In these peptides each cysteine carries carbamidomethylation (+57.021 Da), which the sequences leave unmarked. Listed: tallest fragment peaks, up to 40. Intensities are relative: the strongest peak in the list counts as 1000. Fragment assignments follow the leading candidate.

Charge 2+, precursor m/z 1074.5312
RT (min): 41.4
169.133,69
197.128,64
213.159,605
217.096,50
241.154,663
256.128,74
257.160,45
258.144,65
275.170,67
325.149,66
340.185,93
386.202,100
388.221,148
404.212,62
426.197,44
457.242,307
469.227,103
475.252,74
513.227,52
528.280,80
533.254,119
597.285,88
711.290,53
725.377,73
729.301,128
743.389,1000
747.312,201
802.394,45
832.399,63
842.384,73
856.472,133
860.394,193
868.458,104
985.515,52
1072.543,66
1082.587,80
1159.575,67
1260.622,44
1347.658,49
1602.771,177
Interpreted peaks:
ion	m/z
a2	213.16
b2	241.15
int SAP	256.13
y2-H2O	257.16
y2-NH3	258.14
y2	275.17
int EIP	340.19
y3-H2O	386.20
b3	388.22
y3	404.21
b4-H2O	457.24
int PLEE	469.23
b4	475.25
b5-H2O	528.28
y4	533.25
int PLEEQ	597.29
y6-H2O	725.38
y6	743.39
y7	856.47
y8	985.52
y9	1072.54
y10	1159.58
y11	1260.62
y12	1347.66
y15	1602.77
Sequence: (+26)-TLFSAPGTSTSSEIPLEEQK [0.90]
Modified residues: an acetaldehyde adduct on the N-terminus
Calculated monoisotopic mass: 2147.0634 Da
Precursor mass error: -7.2 ppm
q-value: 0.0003
Taxon: Flavobacterium johnsoniae
Residues whose order the peaks leave open: T1-L2, P6-T8, P15-L16, Q19-K20

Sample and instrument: Sample origin: Flavobacterium johnsoniae UW101. Proteins were subjected to digestion with trypsin. What were the spectra measured on? Orbitrap Fusion Lumos.